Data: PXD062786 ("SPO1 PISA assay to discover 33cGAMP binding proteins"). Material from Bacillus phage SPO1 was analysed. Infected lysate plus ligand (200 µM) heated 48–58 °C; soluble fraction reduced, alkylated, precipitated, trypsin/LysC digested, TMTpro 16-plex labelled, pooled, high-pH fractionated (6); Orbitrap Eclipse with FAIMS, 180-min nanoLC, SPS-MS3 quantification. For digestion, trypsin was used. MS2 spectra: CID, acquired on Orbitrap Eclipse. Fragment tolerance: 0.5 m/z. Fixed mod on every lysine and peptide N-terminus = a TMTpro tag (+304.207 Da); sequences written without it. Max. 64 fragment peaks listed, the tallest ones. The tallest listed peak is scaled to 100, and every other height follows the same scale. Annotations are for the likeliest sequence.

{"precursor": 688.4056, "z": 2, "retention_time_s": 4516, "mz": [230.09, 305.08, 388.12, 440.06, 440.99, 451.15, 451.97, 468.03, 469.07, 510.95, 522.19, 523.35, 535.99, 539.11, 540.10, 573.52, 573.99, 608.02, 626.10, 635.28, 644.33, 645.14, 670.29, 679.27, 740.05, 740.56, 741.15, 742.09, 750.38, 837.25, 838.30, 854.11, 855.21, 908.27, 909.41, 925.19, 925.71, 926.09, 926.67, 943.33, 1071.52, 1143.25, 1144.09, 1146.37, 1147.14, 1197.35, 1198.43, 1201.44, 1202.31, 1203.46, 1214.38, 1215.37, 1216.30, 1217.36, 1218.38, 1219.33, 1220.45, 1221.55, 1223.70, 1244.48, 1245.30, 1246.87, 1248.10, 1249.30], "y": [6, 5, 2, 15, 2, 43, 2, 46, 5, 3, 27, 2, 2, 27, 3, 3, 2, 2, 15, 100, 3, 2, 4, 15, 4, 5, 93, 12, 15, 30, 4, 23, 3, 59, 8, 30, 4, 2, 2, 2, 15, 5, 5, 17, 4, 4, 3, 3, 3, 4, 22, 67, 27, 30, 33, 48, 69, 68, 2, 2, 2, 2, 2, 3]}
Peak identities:
- y1, 451.15
- y2, 522.19
- y3, 635.28
- y4, 750.38
- y5, 837.25
- y6, 908.27
- b1, 468.03
- b2, 539.11
- b3, 626.10
- b4, 741.15
- b5, 854.11
- b6, 925.19
- b3-H2O, 608.02
- a1, 440.06
- precursor-H2O^2, 679.27
- y1+i, 451.97
- b1+i, 469.07
- y2+i, 523.35
- b2+i, 540.10
- b4+i, 742.09
- y5+i, 838.30
- b5+i, 855.21
- y6+i, 909.41
Candidate: YASDLAK, 0.99
PTMs: only the fixed ones; Elemental formula: C50[13C]14H104N10[15N]4O18; Calculated monoisotopic mass: 1374.8004 Da; Precursor mass error: -2.7 ppm; Explained intensity: 54%; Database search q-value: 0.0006; Stretches of unproven order: none